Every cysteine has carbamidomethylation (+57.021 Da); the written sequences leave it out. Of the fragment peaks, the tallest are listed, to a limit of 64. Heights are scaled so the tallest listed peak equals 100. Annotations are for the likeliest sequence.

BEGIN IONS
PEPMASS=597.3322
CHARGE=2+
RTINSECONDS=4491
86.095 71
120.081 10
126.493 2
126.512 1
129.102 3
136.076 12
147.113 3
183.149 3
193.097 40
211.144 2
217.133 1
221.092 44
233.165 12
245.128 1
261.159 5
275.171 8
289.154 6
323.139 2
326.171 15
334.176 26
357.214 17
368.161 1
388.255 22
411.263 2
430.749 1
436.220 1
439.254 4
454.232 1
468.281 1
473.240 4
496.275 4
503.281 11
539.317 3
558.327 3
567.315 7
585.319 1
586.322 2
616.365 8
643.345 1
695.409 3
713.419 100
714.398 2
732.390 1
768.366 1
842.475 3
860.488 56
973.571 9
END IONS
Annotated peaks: y1 (147.113), y3 (275.171), y4 (388.255), y5 (503.281), y6 (616.365), y7 (713.419), y7(2+) (357.214), y8 (860.488), y8(2+) (430.749), y9 (973.571), b2 (221.092), b3 (334.176), y1-H2O (129.102), y7-H2O (695.409), y8-H2O (842.475), a2 (193.097), int(PL-CO) (183.149), int(PL) (211.144), int(FP-CO) (217.133), int(IF-CO) (233.165), int(FP) (245.128), int(IF) (261.159), int(PLD) (326.171), int(PLDL) (439.254), int(FPLD) (473.240), int(PLDLG) (496.275), int(PLDLGA) (567.315), immonium L/I (86.095), immonium F (120.081), immonium Y (136.076)
Sequence: GYIFPLDLGAK [secure]
Chemical formula: C58H88N12O15
Share of listed intensity explained: 94%
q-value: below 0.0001
Measured neutral mass: 1192.650 Da

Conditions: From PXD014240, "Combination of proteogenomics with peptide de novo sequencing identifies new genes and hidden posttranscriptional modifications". Taxon: Sordaria macrospora. Sample conditions: strain: R19027 (wild type); genotype: wild type; genome: PRJNA391581; material: mycelium; time: 7 days; medium: BMM liquid medium; method: trypsin digestion, pH 8. Proteolysis: trypsin.